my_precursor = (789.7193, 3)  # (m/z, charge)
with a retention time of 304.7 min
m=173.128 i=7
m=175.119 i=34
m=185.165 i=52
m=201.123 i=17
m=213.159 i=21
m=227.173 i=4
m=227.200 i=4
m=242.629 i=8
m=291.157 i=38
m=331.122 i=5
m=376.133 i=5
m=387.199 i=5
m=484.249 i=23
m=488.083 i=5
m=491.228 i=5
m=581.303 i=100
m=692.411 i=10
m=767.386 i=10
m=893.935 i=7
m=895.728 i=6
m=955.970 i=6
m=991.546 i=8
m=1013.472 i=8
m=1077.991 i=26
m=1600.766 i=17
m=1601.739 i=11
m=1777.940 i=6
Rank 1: IVEDSEVLREDDSLWPPPDR (90%)
Mods: none
Molecular formula: C103H159N27O37
Error: -1.2 ppm
Explained intensity: 85%
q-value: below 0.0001
From protein: Uncharacterized protein (TRIADDRAFT_33631, B3SCW4)
Location: 62-81
Measured neutral mass: 2366.136 Da
Stretches of unproven order: I1-V2, S5-L14, P18-D19
Peak assignments:
* 175.119 = y1
* 387.199 = y3
* 484.249 = y4
* 242.629 = y4^2
* 581.303 = y5
* 291.157 = y5^2
* 767.386 = y6
* 955.970 = y16^2
* 1013.472 = y17^2
* 1077.991 = y18^2
* 213.159 = b2
* 1600.766 = b14
* 893.935 = b15^2
* 185.165 = a2
* 173.128 = SL-CO internal
* 201.123 = SL internal

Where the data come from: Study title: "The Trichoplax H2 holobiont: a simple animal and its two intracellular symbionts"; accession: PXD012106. The sample was obtained from Trichoplax sp. H2. Recorded for this sample: material: whole animals. Digest: trypsin. Setup: Q Exactive, HCD.